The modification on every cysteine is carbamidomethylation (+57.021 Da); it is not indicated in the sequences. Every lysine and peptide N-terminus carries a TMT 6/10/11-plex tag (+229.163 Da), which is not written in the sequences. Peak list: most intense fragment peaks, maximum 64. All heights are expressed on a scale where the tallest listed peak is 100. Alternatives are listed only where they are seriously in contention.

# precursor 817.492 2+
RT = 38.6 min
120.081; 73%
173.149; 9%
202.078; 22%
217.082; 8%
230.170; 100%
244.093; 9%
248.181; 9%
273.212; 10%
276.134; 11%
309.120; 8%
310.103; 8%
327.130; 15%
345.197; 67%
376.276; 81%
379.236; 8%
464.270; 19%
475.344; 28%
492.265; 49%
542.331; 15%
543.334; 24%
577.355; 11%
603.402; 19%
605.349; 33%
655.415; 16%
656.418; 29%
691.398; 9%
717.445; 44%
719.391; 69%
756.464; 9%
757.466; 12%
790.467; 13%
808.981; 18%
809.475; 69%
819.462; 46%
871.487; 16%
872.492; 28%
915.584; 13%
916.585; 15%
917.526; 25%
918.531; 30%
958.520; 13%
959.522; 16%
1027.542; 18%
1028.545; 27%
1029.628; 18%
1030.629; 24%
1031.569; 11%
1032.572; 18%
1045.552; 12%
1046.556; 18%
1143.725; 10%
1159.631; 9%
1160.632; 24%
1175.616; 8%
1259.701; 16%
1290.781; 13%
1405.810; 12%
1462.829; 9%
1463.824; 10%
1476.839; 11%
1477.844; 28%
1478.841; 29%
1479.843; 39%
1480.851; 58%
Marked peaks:
* 376.276 = y1+
* 475.344 = y2+
* 603.402 = y3+
* 717.445 = y4+
* 915.584 = y6+
* 1029.628 = y7+
* 345.197 = b1+
* 492.265 = b2+
* 605.349 = b3+
* 719.391 = b4+
* 917.526 = b6+
* 1031.569 = b7+
* 1159.631 = b8+
* 464.270 = a2+
* 577.355 = a3+
* 691.398 = a4+
* 808.981 = precursor-NH3++
* 120.081 = Imm-F
* 230.170 = intact tag
Candidate: DFLNVVNQVK
Match probability: 0.90
Theoretical neutral mass: 1632.9605 Da
Intensity explained: 45%
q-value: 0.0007
Source protein: Elongation factor G (fusA, A0A1Z3W7D5)
Neutral mass: 1632.969 Da
Termini: one end was not made by the enzyme

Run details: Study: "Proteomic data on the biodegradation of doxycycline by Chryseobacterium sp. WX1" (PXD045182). Derived from Chryseobacterium sp. P567. The sample: strain: WX1; material: cells; time: 24 h; medium: doxycycline degradation medium. The proteins had been digested by trypsin. Fragment spectra were generated by HCD and measured on Orbitrap Exploris 480.